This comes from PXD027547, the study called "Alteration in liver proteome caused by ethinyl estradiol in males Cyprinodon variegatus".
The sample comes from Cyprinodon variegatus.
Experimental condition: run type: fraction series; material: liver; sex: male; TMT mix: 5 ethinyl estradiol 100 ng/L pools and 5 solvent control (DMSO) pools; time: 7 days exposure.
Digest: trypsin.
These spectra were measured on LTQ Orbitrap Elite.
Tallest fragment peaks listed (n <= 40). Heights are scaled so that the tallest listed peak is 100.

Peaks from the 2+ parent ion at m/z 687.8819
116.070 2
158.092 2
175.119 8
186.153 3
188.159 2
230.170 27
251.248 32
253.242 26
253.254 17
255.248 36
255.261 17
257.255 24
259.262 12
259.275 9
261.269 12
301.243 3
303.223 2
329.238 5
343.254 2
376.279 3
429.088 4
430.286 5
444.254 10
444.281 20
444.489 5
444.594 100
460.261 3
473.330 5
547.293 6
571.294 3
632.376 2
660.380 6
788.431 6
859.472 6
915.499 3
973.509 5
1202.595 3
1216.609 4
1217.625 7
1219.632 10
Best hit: [TMT6plex]-TESLQANVQR
Match probability: 0.90
PTMs: a TMT 6/10/11-plex tag on the N-terminus | Formula: C54[13C]4H100N17[15N]O20 | Precursor mass error: +1.9 ppm | Matched intensity: 16% | Protein: 60S ribosomal protein L13 (A0A3Q2DCX1) | Residues: 107-116 | Protein's organism: Cyprinodon variegatus | Precursor neutral mass: 1373.749 Da | Cleavage: one end was not made by the enzyme | Order not shown by the fragments: T1-E2, V8-Q9
Peak labels: 175.12: y1 | 915.50: y8 | 460.26: b2 | 547.29: b3 | 660.38: b4 | 788.43: b5 | 859.47: b6 | 973.51: b7 | 158.09: y1-NH3 | 303.22: a1 | 230.17: intact tag